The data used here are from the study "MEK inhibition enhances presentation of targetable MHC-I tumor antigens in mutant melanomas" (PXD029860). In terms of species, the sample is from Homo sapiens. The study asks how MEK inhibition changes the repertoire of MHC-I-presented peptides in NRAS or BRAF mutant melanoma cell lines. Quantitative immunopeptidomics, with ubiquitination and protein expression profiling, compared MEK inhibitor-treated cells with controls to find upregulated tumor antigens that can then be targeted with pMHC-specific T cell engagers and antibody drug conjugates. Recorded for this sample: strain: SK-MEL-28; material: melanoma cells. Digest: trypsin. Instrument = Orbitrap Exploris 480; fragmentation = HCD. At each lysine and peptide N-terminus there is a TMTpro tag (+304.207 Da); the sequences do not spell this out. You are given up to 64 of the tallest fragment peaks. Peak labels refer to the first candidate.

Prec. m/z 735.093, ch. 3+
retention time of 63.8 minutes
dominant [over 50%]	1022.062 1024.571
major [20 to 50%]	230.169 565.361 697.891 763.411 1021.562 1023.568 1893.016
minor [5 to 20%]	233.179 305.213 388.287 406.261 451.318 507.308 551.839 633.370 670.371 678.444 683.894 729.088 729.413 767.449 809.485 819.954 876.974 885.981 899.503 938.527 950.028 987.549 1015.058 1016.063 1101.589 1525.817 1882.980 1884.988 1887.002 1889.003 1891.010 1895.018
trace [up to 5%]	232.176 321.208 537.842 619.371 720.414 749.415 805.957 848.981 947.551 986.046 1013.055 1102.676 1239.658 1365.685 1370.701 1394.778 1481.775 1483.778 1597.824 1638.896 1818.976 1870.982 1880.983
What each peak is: y(1) at 451.318; y(2) at 565.361; y(3) at 678.444; y(4) at 809.485; y(5) at 938.527; y(6) at 1101.589; y(7)++ at 767.449; y(8)++ at 848.981; y(9)++ at 899.503; b(1) at 406.261; b(2) at 507.308; b(3) at 670.371; b(4) at 1102.676; b(4)++ at 551.839; b(5)++ at 633.370; b(6) at 1394.778; b(6)++ at 697.891; b(7) at 1525.817; b(7)++ at 763.411; b(8) at 1638.896; b(8)++ at 819.954; b(9)++ at 876.974; parent-H2O+++ at 729.088; parent-NH3+++ at 729.413; tag ion at 305.213
Call: TTYKYEMINK
Confidence in the match: confident, 99%
Other candidates: nothing close
Elemental formula: C82[13C]21H166N16[15N]6O27S; Calculated monoisotopic mass: 2202.2540 Da; Intensity explained: 37%; Cleavages seen: 9 of 9; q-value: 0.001; Taxon: Homo sapiens